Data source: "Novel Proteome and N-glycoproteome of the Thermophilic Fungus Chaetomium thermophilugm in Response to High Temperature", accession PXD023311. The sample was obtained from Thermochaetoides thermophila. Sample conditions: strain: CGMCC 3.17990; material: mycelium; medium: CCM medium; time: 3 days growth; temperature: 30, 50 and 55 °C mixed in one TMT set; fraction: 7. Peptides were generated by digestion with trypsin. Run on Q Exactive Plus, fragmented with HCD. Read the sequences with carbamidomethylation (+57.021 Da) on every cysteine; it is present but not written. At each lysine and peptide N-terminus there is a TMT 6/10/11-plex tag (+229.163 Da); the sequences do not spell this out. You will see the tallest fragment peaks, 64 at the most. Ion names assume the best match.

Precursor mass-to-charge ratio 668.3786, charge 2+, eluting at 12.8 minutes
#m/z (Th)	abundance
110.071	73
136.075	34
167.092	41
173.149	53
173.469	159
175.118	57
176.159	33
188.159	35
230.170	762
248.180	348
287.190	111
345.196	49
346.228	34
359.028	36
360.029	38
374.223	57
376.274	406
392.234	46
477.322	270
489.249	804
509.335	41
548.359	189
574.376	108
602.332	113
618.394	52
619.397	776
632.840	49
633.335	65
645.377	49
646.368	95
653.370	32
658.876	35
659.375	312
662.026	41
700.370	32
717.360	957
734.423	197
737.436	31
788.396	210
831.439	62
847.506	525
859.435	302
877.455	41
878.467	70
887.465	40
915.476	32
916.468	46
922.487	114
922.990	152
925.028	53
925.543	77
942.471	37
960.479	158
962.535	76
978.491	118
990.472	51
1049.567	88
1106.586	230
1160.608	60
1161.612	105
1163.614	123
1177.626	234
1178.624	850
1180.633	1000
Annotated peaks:
376.274 y1
477.322 y2
548.359 y3
619.397 y4
734.423 y5
847.506 y6
962.535 y7
1049.567 y8
287.190 b1
374.223 b2
489.249 b3
602.332 b4
717.360 b5
788.396 b6
859.435 b7
960.479 b8
942.471 b8-18
346.228 a2
831.439 a7
659.375 parent-18^2
230.170 cleaved tag
Candidate peptides: {"GSDLDAATK": "99%"}
Monoisotopic mass: 1334.7447 Da | Precursor mass error: -1.6 ppm | Matched intensity: 56% | Backbone bonds with an ion: 8 of 8 | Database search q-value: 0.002 | From protein: ATP synthase subunit alpha (CTHT_0073120, G0SHR7) | Location: 448-456 | Species: Chaetomium thermophilum | Observed mass: 1334.743 Da | Termini: one end was not made by the enzyme | Order not fixed by the main ion series: none